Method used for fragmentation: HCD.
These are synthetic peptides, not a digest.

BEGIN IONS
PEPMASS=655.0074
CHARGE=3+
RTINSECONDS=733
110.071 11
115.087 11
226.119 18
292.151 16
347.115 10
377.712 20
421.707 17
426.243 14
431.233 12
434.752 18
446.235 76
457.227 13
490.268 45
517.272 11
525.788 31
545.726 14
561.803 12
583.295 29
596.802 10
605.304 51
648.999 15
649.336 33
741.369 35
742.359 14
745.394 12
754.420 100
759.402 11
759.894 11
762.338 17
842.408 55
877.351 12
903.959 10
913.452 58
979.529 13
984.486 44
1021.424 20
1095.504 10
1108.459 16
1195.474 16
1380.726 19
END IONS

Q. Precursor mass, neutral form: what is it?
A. 1962.000 Da, found by subtracting 1.00728 from the m/z and multiplying the difference by 3.

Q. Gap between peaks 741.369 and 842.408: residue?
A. Taking the difference yields 101.039, in agreement with threonine (T), residue mass 101.048.

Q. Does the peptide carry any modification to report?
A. No, none to report.

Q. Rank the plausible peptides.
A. {"RKAPVSDPQAATSAHPSSR": "99%"}

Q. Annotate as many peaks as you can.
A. y4 = 446.24, y5 = 583.30, y5++ = 292.15, y7 = 741.37, y8 = 842.41, y8++ = 421.71, y9 = 913.45, y9++ = 457.23, y10 = 984.49, y12++ = 605.30, y18++ = 903.96, b7 = 754.42, b7++ = 377.71, b8++ = 426.24, b9 = 979.53, b9++ = 490.27, b10++ = 525.79, b14 = 1380.73, b15++ = 759.40, y11-NH3 = 1095.50, b10-NH3++ = 517.27, p-H2O+++ = 649.00, p-NH3+++ = 649.34, internal PQ = 226.12, H immonium = 110.07

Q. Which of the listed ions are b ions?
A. b7, b8, b9, b10, b14 and b15.